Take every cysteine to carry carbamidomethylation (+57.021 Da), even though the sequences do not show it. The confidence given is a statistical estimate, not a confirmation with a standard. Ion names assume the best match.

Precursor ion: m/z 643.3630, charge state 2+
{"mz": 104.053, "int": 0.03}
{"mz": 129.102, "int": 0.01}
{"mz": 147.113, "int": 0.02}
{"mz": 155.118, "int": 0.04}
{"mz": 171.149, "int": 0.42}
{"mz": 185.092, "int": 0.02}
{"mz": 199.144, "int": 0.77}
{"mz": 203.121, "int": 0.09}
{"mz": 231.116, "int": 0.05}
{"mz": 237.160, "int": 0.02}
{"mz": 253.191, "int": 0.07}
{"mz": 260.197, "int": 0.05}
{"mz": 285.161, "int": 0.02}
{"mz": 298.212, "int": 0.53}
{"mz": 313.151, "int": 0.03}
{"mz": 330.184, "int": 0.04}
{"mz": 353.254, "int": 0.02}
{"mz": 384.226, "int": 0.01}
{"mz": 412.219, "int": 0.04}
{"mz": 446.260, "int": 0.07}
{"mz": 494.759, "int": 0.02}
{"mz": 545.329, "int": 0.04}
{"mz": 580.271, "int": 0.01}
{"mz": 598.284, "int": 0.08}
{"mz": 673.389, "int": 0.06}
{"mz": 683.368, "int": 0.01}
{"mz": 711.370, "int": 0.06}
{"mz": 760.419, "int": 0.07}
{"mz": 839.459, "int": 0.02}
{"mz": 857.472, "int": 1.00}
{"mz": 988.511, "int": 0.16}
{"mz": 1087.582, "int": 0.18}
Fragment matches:
- y9, 857.472
- b2, 199.144
- b3, 298.212
- a2, 171.149
- y11, 1087.582
- y10, 988.511
- internal VM-28, 203.121
- y4, 446.260
- y8, 760.419
- y7, 673.389
- internal VM, 231.116
- y2, 260.197
- internal VVM, 330.184
- internal PSGAV, 412.219
- y5, 545.329
- internal PSGA, 313.151
- M immonium, 104.053
- y9-18, 839.459
- y1, 147.113
- y10^2+, 494.759
- internal PS, 185.092
- y1-18, 129.102
Candidates:
1) VVVMPSGAVGEIK | 99%
Mods: none | Chemical formula: C57H100N14O17S | Calculated mass: 1284.7112 Da | Mass error: +0.2 ppm | Explained intensity: 91% | Cleavages seen: 9 of 12

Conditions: The material is from Nitrososphaera viennensis EN76. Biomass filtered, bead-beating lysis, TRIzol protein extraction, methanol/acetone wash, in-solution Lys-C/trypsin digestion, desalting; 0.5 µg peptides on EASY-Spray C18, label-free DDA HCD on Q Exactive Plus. The sample: strain: EN76; material: cells; treatment: copper limitation (TETA chelator); time: 13 days; extract: TRIzol protein extract. The enzyme used for digestion was trypsin. The data come from Q Exactive Plus. Note that fragments of known charge are reported as if singly charged.